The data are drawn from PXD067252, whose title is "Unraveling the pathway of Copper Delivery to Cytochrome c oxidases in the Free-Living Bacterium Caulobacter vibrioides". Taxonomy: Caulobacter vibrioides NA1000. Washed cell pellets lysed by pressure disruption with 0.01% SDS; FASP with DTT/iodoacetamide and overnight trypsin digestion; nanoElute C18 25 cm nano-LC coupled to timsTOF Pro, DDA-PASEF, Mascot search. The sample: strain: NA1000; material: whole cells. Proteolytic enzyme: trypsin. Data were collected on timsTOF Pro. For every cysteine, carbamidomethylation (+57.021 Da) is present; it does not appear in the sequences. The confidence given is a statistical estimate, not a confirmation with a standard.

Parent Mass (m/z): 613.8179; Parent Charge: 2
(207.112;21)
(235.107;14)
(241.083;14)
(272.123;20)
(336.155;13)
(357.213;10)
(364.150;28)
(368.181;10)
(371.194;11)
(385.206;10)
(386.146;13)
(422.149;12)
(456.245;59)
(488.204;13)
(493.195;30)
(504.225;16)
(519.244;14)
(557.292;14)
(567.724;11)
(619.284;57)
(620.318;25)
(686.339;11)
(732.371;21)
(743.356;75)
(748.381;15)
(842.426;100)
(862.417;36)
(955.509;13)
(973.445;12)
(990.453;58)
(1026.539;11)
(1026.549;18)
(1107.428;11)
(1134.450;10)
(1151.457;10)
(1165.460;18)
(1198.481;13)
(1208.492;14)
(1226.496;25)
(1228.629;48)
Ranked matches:
#1 AEAIVGETPPKD, 99%
PTMs: none | Monoisotopic mass: 1225.6190 Da | Precursor error: +1.8 ppm | Observed mass: 1225.621 Da
Annotated peaks:
(207.112;21) none
(235.107;14) none
(241.083;14) none
(272.123;20) b3
(336.155;13) none
(357.213;10) a4
(364.150;28) none
(368.181;10) none
(371.194;11) none
(385.206;10) b4
(386.146;13) none
(422.149;12) none
(456.245;59) y4
(488.204;13) none
(493.195;30) none
(504.225;16) none
(519.244;14) none
(557.292;14) y5
(567.724;11) none
(619.284;57) none
(620.318;25) none
(686.339;11) y6
(732.371;21) none
(743.356;75) y7
(748.381;15) none
(842.426;100) y8
(862.417;36) none
(955.509;13) y9
(973.445;12) none
(990.453;58) none
(1026.539;11) none
(1026.549;18) y10
(1107.428;11) none
(1134.450;10) none
(1151.457;10) none
(1165.460;18) none
(1198.481;13) none
(1208.492;14) none
(1226.496;25) none
(1228.629;48) none